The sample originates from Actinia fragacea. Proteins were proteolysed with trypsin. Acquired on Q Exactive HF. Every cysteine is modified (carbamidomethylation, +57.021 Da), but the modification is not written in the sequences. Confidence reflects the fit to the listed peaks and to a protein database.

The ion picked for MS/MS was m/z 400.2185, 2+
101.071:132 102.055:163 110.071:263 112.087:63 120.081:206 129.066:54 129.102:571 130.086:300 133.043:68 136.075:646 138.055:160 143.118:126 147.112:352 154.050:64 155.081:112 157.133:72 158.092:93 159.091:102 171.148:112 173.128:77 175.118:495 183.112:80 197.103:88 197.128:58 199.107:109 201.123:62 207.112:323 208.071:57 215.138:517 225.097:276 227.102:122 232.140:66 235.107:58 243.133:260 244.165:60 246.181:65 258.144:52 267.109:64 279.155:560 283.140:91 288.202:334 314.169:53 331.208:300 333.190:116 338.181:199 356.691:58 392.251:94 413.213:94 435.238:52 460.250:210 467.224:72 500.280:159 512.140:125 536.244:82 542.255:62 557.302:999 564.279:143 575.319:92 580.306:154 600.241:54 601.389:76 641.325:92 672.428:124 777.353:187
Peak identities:
- y1, 175.118
- y2, 232.140
- y3, 331.208
- y4, 460.250
- y5, 557.302
- y5(2+), 279.155
- b2, 243.133
- y1-17, 158.092
- a2, 215.138
- imm(E), 102.055
- imm(R-17), 112.087
Candidate: IEPEVGR [95%]
Monoisotopic mass: 798.4236 Da | Precursor mass error: -1.4 ppm | Cleavages seen: 5 of 6 | Protein: BTB and MATH domain-containing protein 36-like (LOC116298300, A0A6P8IC80) | Measured neutral mass: 798.422 Da | Order not shown by the fragments: I1-E2